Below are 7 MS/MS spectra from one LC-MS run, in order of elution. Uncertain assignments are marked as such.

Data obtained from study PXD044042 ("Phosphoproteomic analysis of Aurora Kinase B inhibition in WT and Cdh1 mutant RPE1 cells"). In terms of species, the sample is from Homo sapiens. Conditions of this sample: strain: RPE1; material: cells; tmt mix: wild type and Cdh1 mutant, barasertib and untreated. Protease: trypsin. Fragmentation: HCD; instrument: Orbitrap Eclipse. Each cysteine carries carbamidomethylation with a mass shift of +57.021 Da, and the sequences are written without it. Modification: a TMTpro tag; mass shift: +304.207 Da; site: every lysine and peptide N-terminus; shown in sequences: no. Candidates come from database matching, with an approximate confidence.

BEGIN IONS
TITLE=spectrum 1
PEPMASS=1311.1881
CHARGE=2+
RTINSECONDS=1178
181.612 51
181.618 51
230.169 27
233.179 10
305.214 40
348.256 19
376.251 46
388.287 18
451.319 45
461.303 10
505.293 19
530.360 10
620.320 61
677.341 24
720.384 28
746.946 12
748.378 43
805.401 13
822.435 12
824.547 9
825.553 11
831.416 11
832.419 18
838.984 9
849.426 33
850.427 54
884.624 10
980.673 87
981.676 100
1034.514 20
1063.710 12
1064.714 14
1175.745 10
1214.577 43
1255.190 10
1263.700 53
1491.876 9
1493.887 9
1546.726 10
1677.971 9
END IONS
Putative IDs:
1. AEDGATPSPSNET[Phospho]PKK (85%)
2. AEDGATPS[Phospho]PSNETPKK (5%)
Elemental formula: C91[13C]21H185N22[15N]6O40P | Stretches of unproven order: P7-T13, P14-K15
Peak annotations for the first candidate: y3 isotope (981.676), y3 (980.673), b3 (620.320), b1 (376.251), y1 (451.319), b5 (748.378), tag ion (305.214), b6 (849.426), a5 (720.384), b4 (677.341), a1 (348.256), b2 (505.293), y4-H3PO4 isotope (1064.714), y4-H3PO4 (1063.710), b6-H2O (831.416)

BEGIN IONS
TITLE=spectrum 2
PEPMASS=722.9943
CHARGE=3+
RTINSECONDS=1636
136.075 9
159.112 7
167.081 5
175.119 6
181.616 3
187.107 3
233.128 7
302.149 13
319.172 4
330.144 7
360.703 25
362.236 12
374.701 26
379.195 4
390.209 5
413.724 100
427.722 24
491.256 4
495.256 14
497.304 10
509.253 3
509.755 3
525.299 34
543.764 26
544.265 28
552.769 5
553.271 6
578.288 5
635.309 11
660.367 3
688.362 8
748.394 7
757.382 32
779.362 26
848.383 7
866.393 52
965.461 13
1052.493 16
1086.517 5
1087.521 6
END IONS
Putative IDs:
1. GYYS[Phospho]PYSVSGSGSTAGSR (99%)
Elemental formula: C84[13C]7H137N22[15N]2O35P | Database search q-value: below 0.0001 | Stretches of unproven order: S4-Y6, G10-S11, G16-S17
Peak annotations: y10 (866.393), b2 (525.299), b4-H3PO4 (757.382), y9 (779.362), y12 (1052.493), y3-NH3 (302.149), y11 (965.461), b1 (362.236), y7 (635.309), a2 (497.304), immonium Y (136.075), b3 (688.362), int. SV-CO (159.112), y10-H2O (848.383), y1 (175.119), y4 (390.209), y6 (578.288), y5 (491.256), y3 (319.172), a3 (660.367), int. SV (187.107)

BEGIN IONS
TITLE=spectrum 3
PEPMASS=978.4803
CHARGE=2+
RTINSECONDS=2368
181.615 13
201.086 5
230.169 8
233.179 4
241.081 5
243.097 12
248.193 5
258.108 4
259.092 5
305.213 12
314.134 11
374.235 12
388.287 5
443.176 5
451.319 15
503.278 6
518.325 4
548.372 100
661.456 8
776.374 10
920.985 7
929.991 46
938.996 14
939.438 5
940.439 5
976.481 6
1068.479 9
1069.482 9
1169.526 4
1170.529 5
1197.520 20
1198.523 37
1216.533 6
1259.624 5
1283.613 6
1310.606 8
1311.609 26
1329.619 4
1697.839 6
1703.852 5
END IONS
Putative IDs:
1. S[Phospho]EGSEYEEIPK (90%)
Elemental formula: C70[13C]14H133N14[15N]4O32P | Stretches of unproven order: S1-E8
Peak annotations: y2 (548.372), b8-H3PO4 (1197.520), y1 (451.319), tag ion (305.213), b5-H3PO4 (776.374), b7-H3PO4 isotope (1069.482), b7-H3PO4 (1068.479), y3 (661.456), b9-H3PO4 (1310.606), b2-H3PO4 (503.278), b6-H3PO4 isotope (940.439), b6-H3PO4 (939.438)

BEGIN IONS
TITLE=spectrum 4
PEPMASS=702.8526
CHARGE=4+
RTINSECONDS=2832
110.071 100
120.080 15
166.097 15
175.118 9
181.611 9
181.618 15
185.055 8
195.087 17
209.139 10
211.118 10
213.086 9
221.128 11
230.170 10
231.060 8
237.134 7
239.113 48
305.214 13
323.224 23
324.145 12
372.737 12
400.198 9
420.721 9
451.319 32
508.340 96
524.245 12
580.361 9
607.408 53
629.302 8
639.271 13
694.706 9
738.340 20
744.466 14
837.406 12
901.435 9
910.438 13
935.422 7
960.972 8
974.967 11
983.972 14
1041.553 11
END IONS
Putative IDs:
1. HTFS[Phospho]GVASVESSSGEAFHVGK (20%)
2. HT[Phospho]FSGVASVESSSGEAFHVGK (15%)
3. HTFSGVAS[Phospho]VESSSGEAFHVGK (15%)
4. HTFSGVASVES[Phospho]SSGEAFHVGK (10%)
5. other (40%)
Peak annotations for the first candidate: immonium H (110.071), y2 (508.340), y3 (607.408), y1 (451.319), immonium F (120.080), b17-H3PO4++ (983.972), y4 (744.466), tag ion (305.214), b16-H3PO4++ (910.438), y4++ (372.737), int. HV-CO (209.139), int. HV (237.134)

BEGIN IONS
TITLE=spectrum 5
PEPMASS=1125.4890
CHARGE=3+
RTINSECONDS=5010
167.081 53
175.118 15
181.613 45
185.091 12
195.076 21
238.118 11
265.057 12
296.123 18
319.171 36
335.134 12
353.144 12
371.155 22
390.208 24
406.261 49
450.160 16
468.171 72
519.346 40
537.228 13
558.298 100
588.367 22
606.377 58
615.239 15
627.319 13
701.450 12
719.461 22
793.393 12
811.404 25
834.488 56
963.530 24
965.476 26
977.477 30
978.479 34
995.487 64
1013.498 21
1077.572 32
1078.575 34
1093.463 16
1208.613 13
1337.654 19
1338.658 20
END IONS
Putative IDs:
1. TISIDENMEPS[Phospho]PTGDFYPSPSS[Phospho]PAAGSR (80%)
2. TISIDENMEPSPT[Phospho]GDFYPSPSS[Phospho]PAAGSR (10%)
3. TISIDENMEPSPTGDFY[Phospho]PSPSS[Phospho]PAAGSR (5%)
Peak annotations for the first candidate: y6 (558.298), y11-H3PO4 (995.487), b3 (606.377), b5 (834.488), int. PS-H2O (167.081), b1 (406.261), b2 (519.346), y3 (319.171), b7 isotope (1078.575), b7 (1077.572), y9-H3PO4 (811.404), b6 (963.530), y4 (390.208), int. PTGD (371.155), b3-H2O (588.367), b4 (719.461), b9 isotope (1338.658), b9 (1337.654), y11 (1093.463), y1 (175.118), b8 (1208.613), y7-H3PO4 (627.319), int. PS[Phospho] (265.057), b4-H2O (701.450), int. PS (185.091)

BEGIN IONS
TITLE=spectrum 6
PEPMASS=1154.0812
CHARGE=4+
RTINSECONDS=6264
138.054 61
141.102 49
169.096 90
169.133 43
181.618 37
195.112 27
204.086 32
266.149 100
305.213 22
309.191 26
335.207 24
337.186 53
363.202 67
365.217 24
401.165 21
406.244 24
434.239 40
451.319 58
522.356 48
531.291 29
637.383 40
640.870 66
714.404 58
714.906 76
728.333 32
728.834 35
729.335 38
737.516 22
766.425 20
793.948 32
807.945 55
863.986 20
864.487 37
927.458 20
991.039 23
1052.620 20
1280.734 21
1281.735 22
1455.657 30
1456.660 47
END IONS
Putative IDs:
1. KAEDLDFWLSTT[Phospho]PPPAPAPAPAPVPSTDECEDAK (55%)
2. KAEDLDFWLS[Phospho]TTPPPAPAPAPAPVPSTDECEDAK (20%)
3. KAEDLDFWLST[Phospho]TPPPAPAPAPAPVPSTDECEDAK (10%)
Peak annotations for the first candidate: int. PPA (266.149), b7++ isotope (714.906), int. PPPA (363.202), b6++ (640.870), b7++ (714.404), y1 (451.319), int. PAPA (337.186), y2 (522.356), y10 isotope (1456.660), int. PPAPA (434.239), y3 (637.383), y10++ 2nd isotope (729.335), b9++ isotope (864.487), y10++ isotope (728.834), y10++ (728.333), y10 (1455.657), int. PPPAPA (531.291), int. PAPV (365.217), b1 (737.516), b6 isotope (1281.735), tag ion (305.213), int. PSTD (401.165), b6 (1280.734), y4 (766.425), b4 (1052.620), b9++ (863.986)

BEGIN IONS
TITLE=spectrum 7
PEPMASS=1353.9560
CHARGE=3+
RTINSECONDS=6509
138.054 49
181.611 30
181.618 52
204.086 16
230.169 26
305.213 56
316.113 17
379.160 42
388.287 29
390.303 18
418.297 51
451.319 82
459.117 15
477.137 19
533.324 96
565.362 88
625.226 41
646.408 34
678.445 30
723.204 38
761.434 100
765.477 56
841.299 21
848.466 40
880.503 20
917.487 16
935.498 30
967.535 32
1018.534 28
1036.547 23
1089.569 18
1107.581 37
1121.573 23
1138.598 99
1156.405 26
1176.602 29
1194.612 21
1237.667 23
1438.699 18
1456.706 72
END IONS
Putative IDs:
1. LDLDSSTASFDPPS[Phospho]DMDSEAEDLVGNSDSLNK (50%)
2. LDLDSSTASFDPPSDMDS[Phospho]EAEDLVGNSDSLNK (50%)
Peak annotations for the first candidate: b4 (761.434), y8 (1138.598), b2 (533.324), y2 (565.362), y1 (451.319), b11 (1456.706), tag ion (305.213), y4 (765.477), b1 (418.297), b5 (848.466), int. PPS[Phospho]DMD (723.204), b8 (1107.581), b3 (646.408), y6 (967.535), y3 (678.445), b6 (935.498), b9-H2O (1176.602), b7-H2O (1018.534), b7 (1036.547), y9 (1237.667), y8-NH3 (1121.573), b9 (1194.612), y5 (880.503), int. DPPS[Phospho] (477.137), b8-H2O (1089.569), a1 (390.303), b11-H2O (1438.699), int. AED (316.113), b6-H2O (917.487)